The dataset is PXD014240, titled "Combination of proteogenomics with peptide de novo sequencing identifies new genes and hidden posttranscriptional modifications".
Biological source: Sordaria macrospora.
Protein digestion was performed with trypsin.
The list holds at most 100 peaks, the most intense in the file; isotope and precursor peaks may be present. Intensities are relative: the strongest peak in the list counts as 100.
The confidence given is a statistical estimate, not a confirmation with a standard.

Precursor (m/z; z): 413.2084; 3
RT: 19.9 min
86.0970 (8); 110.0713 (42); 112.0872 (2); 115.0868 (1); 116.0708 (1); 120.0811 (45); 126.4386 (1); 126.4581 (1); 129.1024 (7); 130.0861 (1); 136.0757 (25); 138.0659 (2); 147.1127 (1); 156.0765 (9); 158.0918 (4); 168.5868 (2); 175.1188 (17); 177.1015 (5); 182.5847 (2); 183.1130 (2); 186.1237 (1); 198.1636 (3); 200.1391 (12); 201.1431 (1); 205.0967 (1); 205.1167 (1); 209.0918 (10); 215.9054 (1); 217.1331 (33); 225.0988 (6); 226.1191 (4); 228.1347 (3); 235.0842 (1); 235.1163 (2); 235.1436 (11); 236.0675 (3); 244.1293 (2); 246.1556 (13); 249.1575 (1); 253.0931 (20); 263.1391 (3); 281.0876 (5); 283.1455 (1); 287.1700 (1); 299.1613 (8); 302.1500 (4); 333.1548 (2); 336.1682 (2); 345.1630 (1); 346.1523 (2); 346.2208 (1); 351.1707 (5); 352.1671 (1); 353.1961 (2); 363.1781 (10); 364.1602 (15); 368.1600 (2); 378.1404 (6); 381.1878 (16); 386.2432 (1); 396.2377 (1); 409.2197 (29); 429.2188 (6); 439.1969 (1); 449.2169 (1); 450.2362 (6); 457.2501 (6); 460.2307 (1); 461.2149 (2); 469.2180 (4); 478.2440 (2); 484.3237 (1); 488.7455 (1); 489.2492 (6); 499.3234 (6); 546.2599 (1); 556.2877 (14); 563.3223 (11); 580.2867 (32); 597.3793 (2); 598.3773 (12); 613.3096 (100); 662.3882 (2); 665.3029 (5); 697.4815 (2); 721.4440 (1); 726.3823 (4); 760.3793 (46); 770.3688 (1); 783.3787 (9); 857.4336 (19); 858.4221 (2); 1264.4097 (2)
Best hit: KDHPFGFYAR (prob. 99%)
Modifications: none
Elemental formula: C59H80N16O14
Taxon: Sordaria macrospora
Residues whose order the peaks leave open: K1-D2
Peak identities:
613.3096 y(5)
760.3793 y(6)
120.0811 F immonium
110.0713 H immonium
409.2197 y(3)
136.0757 Y immonium
253.0931 int DH
857.4336 y(7)
175.1188 y(1)
381.1878 b(3)
364.1602 b(3)-NH3
556.2877 y(4)
246.1556 y(2)
363.1781 b(3)-H2O
429.2188 y(7)^2+
225.0988 int DH-CO
665.3029 b(6)-NH3
177.1015 int FG-CO
302.1500 int PFG
226.1191 b(2)-H2O
158.0918 y(1)-NH3
368.1600 int GFY
244.1293 b(2)
333.1548 b(6)-NH3^2+
461.2149 b(4)-NH3
353.1961 a(3)
112.0872 R-NH3 immonium
478.2440 b(4)
182.5847 b(3)-NH3^2+
439.1969 int GFYA
449.2169 int PFGF
546.2599 y(9)-H2O^2+
205.0967 int FG
460.2307 b(4)-H2O
352.1671 int FGF